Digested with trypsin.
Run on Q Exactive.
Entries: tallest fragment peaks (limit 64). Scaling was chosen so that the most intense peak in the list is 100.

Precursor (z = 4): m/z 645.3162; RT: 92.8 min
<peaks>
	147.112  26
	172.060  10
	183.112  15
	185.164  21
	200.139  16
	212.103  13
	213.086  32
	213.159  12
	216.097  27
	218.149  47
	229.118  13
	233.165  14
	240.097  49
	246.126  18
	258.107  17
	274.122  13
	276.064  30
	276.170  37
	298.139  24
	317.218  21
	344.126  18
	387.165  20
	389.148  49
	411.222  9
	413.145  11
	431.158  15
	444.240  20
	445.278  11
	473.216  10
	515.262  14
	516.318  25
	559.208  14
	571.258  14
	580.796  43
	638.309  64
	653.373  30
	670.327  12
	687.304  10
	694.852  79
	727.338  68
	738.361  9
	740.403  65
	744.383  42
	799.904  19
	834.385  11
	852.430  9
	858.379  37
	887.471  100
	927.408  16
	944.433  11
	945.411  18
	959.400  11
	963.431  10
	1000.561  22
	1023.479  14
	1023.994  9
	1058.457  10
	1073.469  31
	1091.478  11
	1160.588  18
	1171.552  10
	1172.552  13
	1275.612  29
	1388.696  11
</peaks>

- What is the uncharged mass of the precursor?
  Applying (m/z − 1.00728) × 4 yields 2577.236 Da.

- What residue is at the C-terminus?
  K (lysine).

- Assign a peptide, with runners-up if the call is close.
  EQFKPDMSQVLDC(cam)IFSHAQVAK (99%)

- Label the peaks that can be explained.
  887.471 (y8), 694.852 (y12^2), 727.338 (b6-H2O), 740.403 (y7), 638.309 (y11^2), 240.097 (b2-H2O), 389.148 (LDC(cam) internal), 218.149 (y2), 580.796 (y10^2), 744.383 (y13^2), 858.379 (b7-H2O), 276.170 (FK internal), 213.086 (PD internal), 1073.469 (b9-H2O), 653.373 (y6), 276.064 (DC(cam) internal), 1275.612 (y11), 216.097 (SQ internal), 147.112 (y1), 516.318 (y5), 1000.561 (y9), 185.164 (VL-CO internal), 317.218 (y3), 444.240 (y8^2), 387.165 (b3-H2O), 799.904 (y14-NH3^2), 1160.588 (y10), 344.126 (PDM internal), 945.411 (b8-H2O), 246.126 (C(cam)I-CO internal), 258.107 (b2), 200.139 (y2-H2O), 431.158 (PDMS internal), 1023.479 (y18^2), 515.262 (b4-H2O), 1172.552 (b10-H2O), 229.118 (LD internal), 274.122 (C(cam)I internal), 213.159 (VL internal), 445.278 (y4), 1388.696 (y12), 1091.478 (b9), 963.431 (b8), 473.216 (b8-H2O^2)

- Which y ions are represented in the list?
  y1, y2, y3, y4, y5, y6, y7, y8, y9, y10, y11, y12, y13 and y18.